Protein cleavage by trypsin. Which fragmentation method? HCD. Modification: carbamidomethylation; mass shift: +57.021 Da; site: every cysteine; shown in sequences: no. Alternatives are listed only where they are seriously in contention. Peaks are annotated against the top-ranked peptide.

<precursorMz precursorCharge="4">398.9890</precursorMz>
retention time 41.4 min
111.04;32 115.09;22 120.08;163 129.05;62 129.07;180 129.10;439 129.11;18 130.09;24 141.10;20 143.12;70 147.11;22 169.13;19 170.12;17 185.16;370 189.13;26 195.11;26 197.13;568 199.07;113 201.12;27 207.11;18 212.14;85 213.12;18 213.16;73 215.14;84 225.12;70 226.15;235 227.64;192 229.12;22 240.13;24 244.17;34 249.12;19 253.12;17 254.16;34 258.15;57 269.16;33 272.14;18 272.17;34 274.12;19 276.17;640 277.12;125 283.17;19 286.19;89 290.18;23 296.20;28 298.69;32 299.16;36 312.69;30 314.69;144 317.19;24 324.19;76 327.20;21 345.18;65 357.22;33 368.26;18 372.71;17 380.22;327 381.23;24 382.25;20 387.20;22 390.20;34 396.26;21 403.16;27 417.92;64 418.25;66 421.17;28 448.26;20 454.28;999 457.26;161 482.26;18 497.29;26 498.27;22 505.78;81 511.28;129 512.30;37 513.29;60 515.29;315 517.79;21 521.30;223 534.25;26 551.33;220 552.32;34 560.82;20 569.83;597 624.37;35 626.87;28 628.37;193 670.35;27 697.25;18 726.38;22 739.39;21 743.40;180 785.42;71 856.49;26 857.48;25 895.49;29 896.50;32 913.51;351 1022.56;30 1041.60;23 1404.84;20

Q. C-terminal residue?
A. K, lysine.

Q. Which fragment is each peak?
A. 569.83 -> y10++ | 129.10 -> y1-H2O | 913.51 -> y8 | 380.22 -> y10+++ | 515.29 -> y4 | 226.15 -> y2-H2O | 521.30 -> y9++ | 628.37 -> y5 | 743.40 -> y6 | 457.26 -> y8++ | 314.69 -> y5++ | 511.28 -> int PKGLD | 215.14 -> a2 | 324.19 -> b3-H2O | 225.12 -> b2-H2O | 418.25 -> y11+++ M+1 | 417.92 -> y11+++ | 512.30 -> y9-H2O++ | 244.17 -> y2 | 896.50 -> y8-H2O M+1 | 895.49 -> y8-H2O | 856.49 -> y7 | 497.29 -> y4-H2O | 130.09 -> y1-NH3 | 1041.60 -> y9 | 726.38 -> y6-NH3 | 498.27 -> y4-NH3 | 147.11 -> y1 | 396.26 -> int LPKG | 560.82 -> y10-H2O++ | 382.25 -> y3-H2O | 283.17 -> int PKG | 129.11 -> Imm-R

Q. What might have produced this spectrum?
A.
1) EIVLPKGLDLDRPK, 99%

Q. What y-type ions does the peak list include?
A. y1, y2, y4, y5, y6, y7, y8, y9, y10 and y11.

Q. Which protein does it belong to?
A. Ventral anterior homeobox 2 (VAX2, Q9UIW0), residues 90 to 103.

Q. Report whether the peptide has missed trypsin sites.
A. Uncut after K6; total 1.

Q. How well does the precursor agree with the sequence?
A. That is an error of -1.8 ppm, since the calculated m/z is 398.9897.